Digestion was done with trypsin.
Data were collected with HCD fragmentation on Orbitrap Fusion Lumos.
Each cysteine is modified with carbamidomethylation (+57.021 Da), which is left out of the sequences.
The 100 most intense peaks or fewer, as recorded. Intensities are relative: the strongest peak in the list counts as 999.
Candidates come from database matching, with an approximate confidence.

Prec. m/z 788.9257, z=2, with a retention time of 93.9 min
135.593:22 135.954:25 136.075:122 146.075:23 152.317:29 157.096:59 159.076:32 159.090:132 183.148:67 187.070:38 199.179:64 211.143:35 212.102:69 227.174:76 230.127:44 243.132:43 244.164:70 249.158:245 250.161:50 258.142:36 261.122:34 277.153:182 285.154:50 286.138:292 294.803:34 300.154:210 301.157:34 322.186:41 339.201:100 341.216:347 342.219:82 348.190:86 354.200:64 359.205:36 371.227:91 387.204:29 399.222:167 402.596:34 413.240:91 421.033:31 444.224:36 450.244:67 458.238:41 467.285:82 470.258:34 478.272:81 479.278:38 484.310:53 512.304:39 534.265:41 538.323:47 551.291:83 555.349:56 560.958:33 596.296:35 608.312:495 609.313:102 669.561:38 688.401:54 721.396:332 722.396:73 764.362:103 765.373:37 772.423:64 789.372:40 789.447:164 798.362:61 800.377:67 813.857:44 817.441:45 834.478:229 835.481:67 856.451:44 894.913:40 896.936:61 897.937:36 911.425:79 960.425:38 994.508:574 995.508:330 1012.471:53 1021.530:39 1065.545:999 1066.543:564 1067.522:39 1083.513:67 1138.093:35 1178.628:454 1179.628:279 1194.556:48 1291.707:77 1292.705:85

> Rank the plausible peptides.
VGQ[+0.9840]LLACLIGTQFR
Probability correct: 99%
Other contenders: -

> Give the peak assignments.
157.096 b(2), 159.076 internal GT, 187.070 internal GQ[+0.9840], 199.179 internal LL-CO, 227.174 internal LL, 243.132 internal Q[+0.9840]L, 258.142 a(3), 286.138 b(3), 300.154 internal GQ[+0.9840]L, 301.157 internal GQ[+0.9840]L isotope, 322.186 y(2), 371.227 a(4), 387.204 internal CLI, 399.222 b(4), 413.240 internal GQ[+0.9840]LL, 444.224 internal CLIG, 450.244 y(3), 458.238 internal LLAC, 484.310 a(5), 512.304 b(5), 534.265 y(4)-NH3, 551.291 y(4), 608.312 y(5), 609.313 y(5) isotope, 721.396 y(6), 722.396 y(6) isotope, 834.478 y(7), 835.481 y(7) isotope, 856.451 b(8), 994.508 y(8), 995.508 y(8) isotope, 1065.545 y(9), 1066.543 y(9) isotope, 1178.628 y(10), 1179.628 y(10) isotope, 1291.707 y(11), 1292.705 y(11) isotope

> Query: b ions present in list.
b2, b3, b4, b5 and b8.